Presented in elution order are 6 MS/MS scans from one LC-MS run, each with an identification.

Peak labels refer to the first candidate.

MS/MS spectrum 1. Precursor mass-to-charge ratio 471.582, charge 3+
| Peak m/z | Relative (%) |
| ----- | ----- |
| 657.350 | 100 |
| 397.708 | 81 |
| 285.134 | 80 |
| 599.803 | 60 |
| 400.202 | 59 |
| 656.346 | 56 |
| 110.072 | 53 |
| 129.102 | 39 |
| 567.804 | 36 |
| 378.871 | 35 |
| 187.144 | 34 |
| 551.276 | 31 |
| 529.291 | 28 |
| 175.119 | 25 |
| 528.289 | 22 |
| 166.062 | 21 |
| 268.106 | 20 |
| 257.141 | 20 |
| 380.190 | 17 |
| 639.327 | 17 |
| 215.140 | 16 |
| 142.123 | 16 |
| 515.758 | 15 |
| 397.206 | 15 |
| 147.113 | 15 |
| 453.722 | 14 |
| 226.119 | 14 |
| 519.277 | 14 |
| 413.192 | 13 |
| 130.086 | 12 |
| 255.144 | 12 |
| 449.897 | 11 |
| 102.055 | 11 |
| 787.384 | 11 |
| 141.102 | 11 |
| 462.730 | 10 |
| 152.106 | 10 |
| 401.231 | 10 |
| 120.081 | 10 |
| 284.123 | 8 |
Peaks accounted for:
| m/z | ion |
|---|---|
| 102.055 | immonium E |
| 110.072 | immonium H |
| 175.119 | y1 |
| 187.144 | a2 |
| 215.140 | b2 |
| 284.123 | int(PAD) |
| 400.202 | y10 3+ |
| 515.758 | y8 2+ |
| 519.277 | y9-CH4SO 2+ |
| 551.276 | y9 2+ |
| 567.804 | y10-CH4SO 2+ |
| 599.803 | y10 2+ |
| 787.384 | y6 |
Leading candidate: LTPADKAEHM[Oxidation]KR
Probability: 0.90
Other possibilities: none in contention

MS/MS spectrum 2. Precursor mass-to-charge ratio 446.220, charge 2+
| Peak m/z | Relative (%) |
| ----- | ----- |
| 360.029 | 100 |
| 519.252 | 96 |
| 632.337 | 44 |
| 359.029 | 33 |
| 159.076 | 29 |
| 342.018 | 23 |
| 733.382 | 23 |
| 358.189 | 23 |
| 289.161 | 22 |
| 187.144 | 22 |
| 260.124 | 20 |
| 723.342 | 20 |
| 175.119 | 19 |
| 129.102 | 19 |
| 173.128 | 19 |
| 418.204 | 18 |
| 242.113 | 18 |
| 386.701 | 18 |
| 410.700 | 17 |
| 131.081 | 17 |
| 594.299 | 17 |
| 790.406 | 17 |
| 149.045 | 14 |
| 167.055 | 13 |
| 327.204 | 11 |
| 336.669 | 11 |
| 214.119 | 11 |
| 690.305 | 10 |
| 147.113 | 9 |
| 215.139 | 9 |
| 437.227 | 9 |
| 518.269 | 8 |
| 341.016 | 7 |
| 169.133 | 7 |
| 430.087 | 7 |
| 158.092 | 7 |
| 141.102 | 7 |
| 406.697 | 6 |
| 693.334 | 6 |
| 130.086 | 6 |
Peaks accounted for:
| m/z | ion |
|---|---|
| 141.102 | a2 |
| 158.092 | y1-NH3 |
| 175.119 | y1 |
| 410.700 | y7 2+ |
| 594.299 | y5 |
| 723.342 | y6 |
Leading candidate: APEGQAYR
Probability: 0.90
Other possibilities: none in contention

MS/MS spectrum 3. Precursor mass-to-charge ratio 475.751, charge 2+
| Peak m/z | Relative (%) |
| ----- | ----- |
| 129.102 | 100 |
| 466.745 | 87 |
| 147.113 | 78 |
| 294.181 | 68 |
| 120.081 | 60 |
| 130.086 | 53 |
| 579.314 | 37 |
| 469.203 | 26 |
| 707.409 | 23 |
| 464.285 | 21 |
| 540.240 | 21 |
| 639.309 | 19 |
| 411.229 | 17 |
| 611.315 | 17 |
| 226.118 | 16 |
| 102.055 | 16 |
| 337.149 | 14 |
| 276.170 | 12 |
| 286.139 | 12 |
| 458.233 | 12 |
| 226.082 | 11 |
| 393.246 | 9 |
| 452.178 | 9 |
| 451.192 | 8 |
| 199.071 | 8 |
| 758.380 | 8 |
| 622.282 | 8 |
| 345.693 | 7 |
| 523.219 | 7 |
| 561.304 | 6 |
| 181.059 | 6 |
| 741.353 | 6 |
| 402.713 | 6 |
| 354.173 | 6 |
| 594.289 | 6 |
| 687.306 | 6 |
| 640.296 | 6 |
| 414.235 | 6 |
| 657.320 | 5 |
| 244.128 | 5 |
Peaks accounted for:
| m/z | ion |
|---|---|
| 102.055 | a1 |
| 120.081 | immonium F |
| 129.102 | y1-H2O |
| 130.086 | y1-NH3 |
| 147.113 | y1 |
| 226.082 | b2-H2O |
| 244.128 | int(KD) |
| 276.170 | y2-H2O |
| 286.139 | int(DAV) |
| 294.181 | y2 |
| 345.693 | y6-NH3 2+ |
| 354.173 | b3-H2O |
| 393.246 | y3 |
| 402.713 | y7-NH3 2+ |
| 411.229 | y7 2+ |
| 414.235 | int(KDAV) |
| 464.285 | y4 |
| 466.745 | p-H2O 2+ |
| 469.203 | b4-H2O |
| 540.240 | b5-H2O |
| 561.304 | y5-H2O |
| 579.314 | y5 |
| 639.309 | b6-H2O |
| 640.296 | b6-NH3 |
| 657.320 | b6 |
| 707.409 | y6 |
Leading candidate: ENKDAVFK
Probability: 0.99
Other possibilities: none in contention

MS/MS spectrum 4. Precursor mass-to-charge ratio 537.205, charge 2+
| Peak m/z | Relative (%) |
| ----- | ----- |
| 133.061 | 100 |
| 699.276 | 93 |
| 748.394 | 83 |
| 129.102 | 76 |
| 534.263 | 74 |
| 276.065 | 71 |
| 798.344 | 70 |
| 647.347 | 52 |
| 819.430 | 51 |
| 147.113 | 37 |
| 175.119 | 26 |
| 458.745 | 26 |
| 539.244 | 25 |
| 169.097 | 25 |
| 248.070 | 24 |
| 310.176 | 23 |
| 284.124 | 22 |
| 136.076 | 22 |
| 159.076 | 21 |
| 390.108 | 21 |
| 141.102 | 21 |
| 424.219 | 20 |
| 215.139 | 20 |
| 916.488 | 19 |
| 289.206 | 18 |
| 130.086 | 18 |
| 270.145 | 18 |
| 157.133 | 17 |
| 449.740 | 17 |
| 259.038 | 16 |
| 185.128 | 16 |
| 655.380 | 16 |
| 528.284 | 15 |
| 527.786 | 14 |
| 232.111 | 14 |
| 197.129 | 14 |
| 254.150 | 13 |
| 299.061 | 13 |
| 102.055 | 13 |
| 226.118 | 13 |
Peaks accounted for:
| m/z | ion |
|---|---|
| 129.102 | y1-H2O |
| 130.086 | y1-NH3 |
| 136.076 | immonium Y |
| 147.113 | y1 |
| 248.070 | a2 |
| 276.065 | b2 |
| 310.176 | y2 |
| 390.108 | int(C[Carbamidomethyl]DN) |
| 424.219 | y3 |
| 539.244 | y4 |
| 699.276 | y5 |
| 798.344 | y6 |
Leading candidate: DC[Carbamidomethyl]VC[Carbamidomethyl]DNYK
Probability: 0.99
Other possibilities: none in contention

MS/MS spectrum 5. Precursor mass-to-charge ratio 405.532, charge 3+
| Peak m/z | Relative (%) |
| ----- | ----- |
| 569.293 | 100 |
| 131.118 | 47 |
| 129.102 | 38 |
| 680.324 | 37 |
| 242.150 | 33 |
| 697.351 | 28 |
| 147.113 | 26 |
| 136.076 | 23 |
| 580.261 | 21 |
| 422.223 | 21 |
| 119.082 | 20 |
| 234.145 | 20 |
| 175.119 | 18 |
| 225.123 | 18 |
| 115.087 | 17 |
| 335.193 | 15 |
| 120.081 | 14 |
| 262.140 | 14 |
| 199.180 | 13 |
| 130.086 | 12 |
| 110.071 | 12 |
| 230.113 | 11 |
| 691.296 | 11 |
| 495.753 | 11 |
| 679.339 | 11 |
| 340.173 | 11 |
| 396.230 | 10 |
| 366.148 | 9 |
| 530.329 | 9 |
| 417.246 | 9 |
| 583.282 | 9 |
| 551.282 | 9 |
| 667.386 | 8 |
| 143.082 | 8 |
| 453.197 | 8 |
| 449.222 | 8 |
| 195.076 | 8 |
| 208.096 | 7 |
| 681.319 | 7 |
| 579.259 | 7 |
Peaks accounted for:
| m/z | ion |
|---|---|
| 110.071 | immonium H |
| 115.087 | a2 |
| 143.082 | b2 |
| 175.119 | y1 |
| 417.246 | y3 |
| 530.329 | y4 |
| 667.386 | y5 |
Leading candidate: AAEM[Oxidation]EHLLER
Probability: 0.90
Other possibilities: none in contention
Probable co-eluting peptide: LQFSTSK (2+), giving y1 147.113, y2 234.145, b2 242.150, y3 335.193, y4 422.223, y5 569.293, y6 697.351

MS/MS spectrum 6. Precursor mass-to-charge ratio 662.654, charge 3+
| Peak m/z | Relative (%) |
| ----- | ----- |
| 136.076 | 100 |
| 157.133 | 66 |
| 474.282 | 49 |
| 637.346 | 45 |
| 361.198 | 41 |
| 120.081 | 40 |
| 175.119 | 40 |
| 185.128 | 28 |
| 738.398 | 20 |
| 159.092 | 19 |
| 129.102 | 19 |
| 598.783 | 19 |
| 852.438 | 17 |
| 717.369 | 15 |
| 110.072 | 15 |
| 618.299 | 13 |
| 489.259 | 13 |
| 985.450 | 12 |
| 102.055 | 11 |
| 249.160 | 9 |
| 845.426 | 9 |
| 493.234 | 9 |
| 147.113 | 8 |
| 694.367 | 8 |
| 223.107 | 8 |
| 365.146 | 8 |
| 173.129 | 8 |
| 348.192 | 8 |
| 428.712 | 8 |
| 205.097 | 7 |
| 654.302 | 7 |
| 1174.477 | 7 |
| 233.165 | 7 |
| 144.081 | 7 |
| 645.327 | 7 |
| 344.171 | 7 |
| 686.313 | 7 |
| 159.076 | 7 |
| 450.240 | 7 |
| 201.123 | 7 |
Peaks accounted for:
| m/z | ion |
|---|---|
| 102.055 | immonium E |
| 120.081 | immonium F |
| 136.076 | immonium Y |
| 159.076 | int(SA) |
| 159.092 | immonium W |
| 175.119 | y1 |
| 205.097 | b2 |
| 344.171 | y2-NH3 |
| 361.198 | y2 |
| 489.259 | y4 |
| 618.299 | y5 |
| 654.302 | y12-NH3 2+ |
| 717.369 | y6 |
| 845.426 | y7 |
Leading candidate: GFIWSAASASYQVEGAWR
Probability: 0.90
Other possibilities: none in contention

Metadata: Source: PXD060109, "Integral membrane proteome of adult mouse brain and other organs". organism=Mus musculus. Recorded for this sample: genotype: wild type; material: intestine; extract: integral membrane fraction (carbonate-extracted); time: adult. The proteins underwent trypsin digestion.